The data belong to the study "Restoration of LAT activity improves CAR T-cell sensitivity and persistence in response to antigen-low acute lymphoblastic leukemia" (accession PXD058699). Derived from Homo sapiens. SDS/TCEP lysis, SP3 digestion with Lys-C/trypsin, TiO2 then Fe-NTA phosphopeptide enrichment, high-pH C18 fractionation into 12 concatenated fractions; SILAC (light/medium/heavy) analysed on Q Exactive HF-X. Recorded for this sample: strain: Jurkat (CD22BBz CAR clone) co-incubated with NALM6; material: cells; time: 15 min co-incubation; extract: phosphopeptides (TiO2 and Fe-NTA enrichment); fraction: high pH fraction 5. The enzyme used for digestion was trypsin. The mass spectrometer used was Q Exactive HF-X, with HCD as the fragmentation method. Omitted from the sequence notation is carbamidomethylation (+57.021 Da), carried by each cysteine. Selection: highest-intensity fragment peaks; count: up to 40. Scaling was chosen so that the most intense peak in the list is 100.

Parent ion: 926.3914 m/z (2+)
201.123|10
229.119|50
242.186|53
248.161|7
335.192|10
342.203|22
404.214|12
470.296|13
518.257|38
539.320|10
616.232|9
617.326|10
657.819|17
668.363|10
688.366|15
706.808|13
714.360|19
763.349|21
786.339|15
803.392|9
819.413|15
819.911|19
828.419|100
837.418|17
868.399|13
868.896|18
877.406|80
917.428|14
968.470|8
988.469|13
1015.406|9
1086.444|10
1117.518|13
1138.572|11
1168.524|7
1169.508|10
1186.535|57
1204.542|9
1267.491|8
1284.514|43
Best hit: VELKS[Phospho]EANDAVNS[Phospho]STK, leaning; or VELKS[Phospho]EANDAVNSS[Phospho]TK, doubtful
From protein: Protein CASC3 (CASC3, O15234); Taxon: Homo sapiens
Explained peaks (top candidate):
201.123|10 = a2
229.119|50 = b2
242.186|53 = internal LK
248.161|7 = y2
335.192|10 = y3
342.203|22 = b3
404.214|12 = y4-H3PO4
470.296|13 = b4
518.257|38 = y5-H3PO4
539.320|10 = b5-H3PO4
616.232|9 = y5
617.326|10 = y6-H3PO4
657.819|17 = ?
668.363|10 = b6-H3PO4
688.366|15 = y7-H3PO4
706.808|13 = y13-H3PO4²⁺
714.360|19 = ?
763.349|21 = y14-H3PO4²⁺
786.339|15 = y7
803.392|9 = y8-H3PO4
819.413|15 = ?
819.911|19 = ?
828.419|100 = ?
837.418|17 = ?
868.399|13 = ?
868.896|18 = ?
877.406|80 = parent-H3PO4²⁺
917.428|14 = y9-H3PO4
968.470|8 = b9-H3PO4
988.469|13 = y10-H3PO4
1015.406|9 = y9
1086.444|10 = y10
1117.518|13 = y11-H3PO4
1138.572|11 = b11-H3PO4
1168.524|7 = ?
1169.508|10 = ?
1186.535|57 = ?
1204.542|9 = ?
1267.491|8 = ?
1284.514|43 = y12-H3PO4